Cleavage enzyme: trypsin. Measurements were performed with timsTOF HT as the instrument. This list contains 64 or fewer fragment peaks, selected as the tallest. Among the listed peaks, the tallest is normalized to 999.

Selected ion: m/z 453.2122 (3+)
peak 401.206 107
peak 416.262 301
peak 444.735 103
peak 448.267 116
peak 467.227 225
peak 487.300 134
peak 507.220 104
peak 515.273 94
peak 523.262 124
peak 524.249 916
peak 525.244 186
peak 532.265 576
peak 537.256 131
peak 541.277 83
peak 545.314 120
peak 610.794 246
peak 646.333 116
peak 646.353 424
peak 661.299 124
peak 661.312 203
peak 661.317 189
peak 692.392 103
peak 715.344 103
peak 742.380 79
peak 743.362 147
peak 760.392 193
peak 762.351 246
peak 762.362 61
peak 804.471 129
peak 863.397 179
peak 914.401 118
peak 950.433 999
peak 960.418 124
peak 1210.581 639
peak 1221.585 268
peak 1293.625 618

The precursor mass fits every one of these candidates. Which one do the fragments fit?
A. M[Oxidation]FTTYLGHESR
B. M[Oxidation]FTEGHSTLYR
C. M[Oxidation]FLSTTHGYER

Option: C; peptide: M[Oxidation]FLSTTHGYER. b and y ions matched: 2 for A, 2 for B and 8 for C.

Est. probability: 99%
Peak assignments:
ion	m/z
y3	467.227
y4-NH3	507.220
y9-H2O 2+	523.262
y4	524.249
y9 2+	532.265
y5	661.299
y6	762.351
y7	863.397
y8	950.433
y10	1210.581